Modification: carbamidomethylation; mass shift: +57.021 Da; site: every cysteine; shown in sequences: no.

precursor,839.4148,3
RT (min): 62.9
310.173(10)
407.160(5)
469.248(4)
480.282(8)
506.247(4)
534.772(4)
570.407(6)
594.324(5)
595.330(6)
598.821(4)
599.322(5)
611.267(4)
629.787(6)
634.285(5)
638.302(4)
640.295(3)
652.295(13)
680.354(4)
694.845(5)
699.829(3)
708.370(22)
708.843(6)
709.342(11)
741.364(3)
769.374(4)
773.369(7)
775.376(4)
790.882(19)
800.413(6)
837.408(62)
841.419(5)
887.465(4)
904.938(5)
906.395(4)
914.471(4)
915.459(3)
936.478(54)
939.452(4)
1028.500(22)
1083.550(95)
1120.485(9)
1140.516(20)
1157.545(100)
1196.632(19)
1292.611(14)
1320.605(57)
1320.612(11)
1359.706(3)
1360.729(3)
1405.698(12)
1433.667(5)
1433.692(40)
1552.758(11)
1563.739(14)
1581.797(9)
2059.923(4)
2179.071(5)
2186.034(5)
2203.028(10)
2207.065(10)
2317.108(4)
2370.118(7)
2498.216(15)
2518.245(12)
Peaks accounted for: 310.173 = y2; 407.160 = internal NEY; 480.282 = y4; 594.324 = y5; 598.821 = y10++; 599.322 = y10++ M+1; 652.295 = b11-NH3++; 680.354 = y11++; 708.370 = y6; 708.843 = b12-NH3++; 790.882 = b13++; 800.413 = b7; 837.408 = y7; 904.938 = b15++; 936.478 = y8; 1028.500 = b9; 1083.550 = y9; 1140.516 = b10-NH3; 1157.545 = b10; 1196.632 = y10; 1292.611 = a11; 1320.605 = b11; 1359.706 = y11; 1405.698 = a12; 1433.692 = b12; 1563.739 = b13-NH3; 2179.071 = a19; 2203.028 = y18; 2207.065 = b19; 2370.118 = b20
ID: VTIKDDQNNEYLFVENNGIYK (very strong, 99%)
PTMs: none
Intensity explained: 77%
Bonds covered: 13 of 20
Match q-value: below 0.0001
Taxon: Flavobacterium johnsoniae
Residues whose order the peaks leave open: V1-I3, K4-Q7, G18-I19

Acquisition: Species sampled: Flavobacterium johnsoniae. Experimental condition: medium: CYE medium. Proteolysis: trypsin. The data come from timsTOF Pro.